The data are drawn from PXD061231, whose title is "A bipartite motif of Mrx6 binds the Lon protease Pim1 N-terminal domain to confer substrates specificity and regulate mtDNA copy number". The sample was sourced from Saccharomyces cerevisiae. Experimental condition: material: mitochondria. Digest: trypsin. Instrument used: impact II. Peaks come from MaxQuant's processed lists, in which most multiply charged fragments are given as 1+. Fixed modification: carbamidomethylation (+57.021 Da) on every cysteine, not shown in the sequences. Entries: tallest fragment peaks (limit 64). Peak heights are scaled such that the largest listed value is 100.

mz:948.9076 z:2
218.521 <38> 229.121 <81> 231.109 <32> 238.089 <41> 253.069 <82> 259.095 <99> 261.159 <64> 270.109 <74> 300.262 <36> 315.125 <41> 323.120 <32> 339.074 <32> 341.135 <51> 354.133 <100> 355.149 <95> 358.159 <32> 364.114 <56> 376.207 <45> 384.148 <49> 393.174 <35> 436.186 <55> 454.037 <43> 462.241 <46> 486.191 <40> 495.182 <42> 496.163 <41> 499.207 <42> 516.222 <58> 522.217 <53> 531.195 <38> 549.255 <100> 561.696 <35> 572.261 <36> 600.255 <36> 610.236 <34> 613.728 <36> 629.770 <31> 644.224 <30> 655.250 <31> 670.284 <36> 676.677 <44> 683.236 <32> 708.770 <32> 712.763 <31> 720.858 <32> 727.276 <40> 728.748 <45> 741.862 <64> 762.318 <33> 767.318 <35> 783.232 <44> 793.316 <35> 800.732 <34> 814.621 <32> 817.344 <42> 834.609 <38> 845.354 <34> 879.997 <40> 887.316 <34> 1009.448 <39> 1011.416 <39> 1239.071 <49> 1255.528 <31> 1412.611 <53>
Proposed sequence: DIEEGTNEASSQSSSNNK
Confidence in the match: 90%
Modified residues: none | Chemical formula: C72H117N23O37 | Explained intensity: 11% | Backbone bonds with an ion: 5 of 17 | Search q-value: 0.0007 | Species: Saccharomyces cerevisiae | Measured neutral mass: 1895.801 Da
Explained peaks:
mz,ion
261.159,y2+
549.255,y5+
1009.448,y10+
229.121,b2+
358.159,b3+